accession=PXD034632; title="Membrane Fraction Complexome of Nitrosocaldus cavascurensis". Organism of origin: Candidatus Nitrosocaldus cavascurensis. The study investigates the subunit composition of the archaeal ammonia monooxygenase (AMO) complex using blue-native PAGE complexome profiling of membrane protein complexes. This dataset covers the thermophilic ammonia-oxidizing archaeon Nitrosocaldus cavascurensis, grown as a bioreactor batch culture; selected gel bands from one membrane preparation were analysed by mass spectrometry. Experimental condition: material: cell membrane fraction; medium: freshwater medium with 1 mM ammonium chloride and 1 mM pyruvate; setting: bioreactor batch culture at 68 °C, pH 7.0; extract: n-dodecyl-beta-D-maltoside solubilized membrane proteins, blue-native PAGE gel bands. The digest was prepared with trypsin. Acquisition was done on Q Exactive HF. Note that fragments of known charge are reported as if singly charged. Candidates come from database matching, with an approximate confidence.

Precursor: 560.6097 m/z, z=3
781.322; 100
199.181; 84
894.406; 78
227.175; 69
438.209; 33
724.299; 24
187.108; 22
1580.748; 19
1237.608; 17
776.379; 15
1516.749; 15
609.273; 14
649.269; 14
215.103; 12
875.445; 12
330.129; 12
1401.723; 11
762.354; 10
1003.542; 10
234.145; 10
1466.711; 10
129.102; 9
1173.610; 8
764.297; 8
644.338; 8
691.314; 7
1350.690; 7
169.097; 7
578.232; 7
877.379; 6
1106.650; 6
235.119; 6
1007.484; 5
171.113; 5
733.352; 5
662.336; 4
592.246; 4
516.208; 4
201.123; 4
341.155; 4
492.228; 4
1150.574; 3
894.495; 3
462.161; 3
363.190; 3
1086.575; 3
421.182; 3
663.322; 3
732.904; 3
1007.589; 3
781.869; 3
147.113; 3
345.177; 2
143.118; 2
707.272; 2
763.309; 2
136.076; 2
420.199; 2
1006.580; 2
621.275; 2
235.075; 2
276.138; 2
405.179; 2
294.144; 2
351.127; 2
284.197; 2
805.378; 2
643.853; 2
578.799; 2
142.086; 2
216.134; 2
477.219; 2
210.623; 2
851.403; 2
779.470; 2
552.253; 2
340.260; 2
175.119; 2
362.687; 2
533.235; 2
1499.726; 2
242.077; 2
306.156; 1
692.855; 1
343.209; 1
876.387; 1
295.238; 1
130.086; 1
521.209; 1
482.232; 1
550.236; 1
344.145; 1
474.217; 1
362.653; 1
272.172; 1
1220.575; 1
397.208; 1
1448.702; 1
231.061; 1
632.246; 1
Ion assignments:
y1	147.113
y2	234.145
y3	363.190
y4	492.228
y6	662.336
y7	776.379
y8	875.445
y9	1003.542
y10	1150.574
y11	1237.608
y12	1350.690
y14	1580.748
b2	215.103
b3	330.129
b7	805.378
y1-H2O	129.102
y1-NH3	130.086
y2-H2O	216.134
y3-H2O	345.177
y4-H2O	474.217
y10-CH4SO	1086.575
y11-CH4SO	1173.610
y11-NH3	1220.575
y13-CH4SO	1401.723
y13-NH3	1448.702
y14-CH4SO	1516.749
y14-H2O++	781.869
a2	187.108
int. DDL	344.145
Rank 1: VDDLSM[Oxidation]KVNGLEESK (99%)
Modifications: oxidation on M6 | Chemical formula: C69H118N18O28S | Mass error: -0.7 ppm | Explained intensity: 26% | Backbone bonds with an ion: 13 of 14 | Observed mass: 1678.807 Da | Order not fixed by the main ion series: G10-L11